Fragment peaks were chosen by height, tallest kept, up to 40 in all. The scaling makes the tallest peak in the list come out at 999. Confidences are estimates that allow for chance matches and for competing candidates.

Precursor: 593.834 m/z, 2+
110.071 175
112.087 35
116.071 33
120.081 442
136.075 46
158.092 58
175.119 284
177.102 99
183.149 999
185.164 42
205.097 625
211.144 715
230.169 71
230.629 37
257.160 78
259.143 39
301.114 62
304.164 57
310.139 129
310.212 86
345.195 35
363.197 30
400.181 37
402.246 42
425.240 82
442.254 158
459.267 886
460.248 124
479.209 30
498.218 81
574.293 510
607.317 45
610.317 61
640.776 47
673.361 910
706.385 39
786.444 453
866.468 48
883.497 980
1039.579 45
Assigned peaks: y1 (175.12), y4 (402.25), y5 (459.27), y6 (574.29), y7 (673.36), y8 (786.44), y9 (883.50), y9(2+) (442.25), y11 (1039.58), b2 (205.10), b3 (304.16), y1-NH3 (158.09), y2-NH3 (257.16), y9-NH3 (866.47), a2 (177.10), internal PL-CO (183.15), internal PL (211.14), internal DGGA (301.11), internal VPL (310.21), internal PLVD (425.24), Imm-R-NH3 (112.09), Imm-F (120.08)
Candidate peptides:
1) FGVPLVDGGAVR [firm, 99%]
Mods: none | Matched intensity: 87% | Bond coverage: 9 of 11 | Taxon: Nematostella vectensis | Order not fixed by the main ion series: G9-V11

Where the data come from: The sample was taken from Nematostella vectensis. The proteins underwent trypsin digestion. MS/MS acquired on Q Exactive.